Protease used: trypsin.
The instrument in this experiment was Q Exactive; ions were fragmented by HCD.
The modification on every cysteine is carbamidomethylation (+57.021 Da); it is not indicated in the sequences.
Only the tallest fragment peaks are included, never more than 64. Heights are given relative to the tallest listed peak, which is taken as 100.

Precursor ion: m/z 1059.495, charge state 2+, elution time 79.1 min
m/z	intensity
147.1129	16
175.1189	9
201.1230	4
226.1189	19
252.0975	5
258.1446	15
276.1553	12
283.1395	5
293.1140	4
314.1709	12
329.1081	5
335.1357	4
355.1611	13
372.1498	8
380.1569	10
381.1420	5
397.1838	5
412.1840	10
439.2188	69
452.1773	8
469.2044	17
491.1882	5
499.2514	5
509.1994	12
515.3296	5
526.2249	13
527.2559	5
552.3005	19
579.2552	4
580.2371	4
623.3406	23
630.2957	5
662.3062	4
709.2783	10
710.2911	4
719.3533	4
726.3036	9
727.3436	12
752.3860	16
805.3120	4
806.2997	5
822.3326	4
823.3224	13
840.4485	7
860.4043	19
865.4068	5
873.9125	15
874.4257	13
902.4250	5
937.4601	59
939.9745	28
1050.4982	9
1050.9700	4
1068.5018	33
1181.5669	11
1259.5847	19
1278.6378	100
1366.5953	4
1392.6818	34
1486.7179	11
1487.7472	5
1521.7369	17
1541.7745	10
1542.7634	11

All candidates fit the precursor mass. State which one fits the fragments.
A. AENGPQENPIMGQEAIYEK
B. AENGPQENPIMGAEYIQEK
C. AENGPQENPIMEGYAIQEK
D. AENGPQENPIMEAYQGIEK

The answer is A, AENGPQENPIMGQEAIYEK. b and y ions matched to peaks: 18 for A, 14 for B, 14 for C and 14 for D.

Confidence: 99%
Peak labels: 147.1129 = y1, 226.1189 = internal PQ, 258.1446 = y2-H2O, 276.1553 = y2, 283.1395 = internal GPQ, 293.1140 = internal YE, 314.1709 = internal EAI, 355.1611 = internal PQE, 372.1498 = b4, 397.1838 = internal NGPQ, 412.1840 = internal GPQE, 439.2188 = y3, 452.1773 = b5-NH3, 469.2044 = b5, 552.3005 = y4, 579.2552 = b6-H2O, 580.2371 = b6-NH3, 623.3406 = y5, 709.2783 = b7-NH3, 726.3036 = b7, 752.3860 = y6, 822.3326 = b8-H2O, 823.3224 = b8-NH3, 865.4068 = y15-NH3 2+, 873.9125 = y15 2+, 902.4250 = y16 2+, 937.4601 = y8, 1050.4982 = b10, 1050.9700 = precursor-NH3 2+, 1068.5018 = y9, 1278.6378 = y11, 1366.5953 = b13, 1392.6818 = y12, 1521.7369 = y13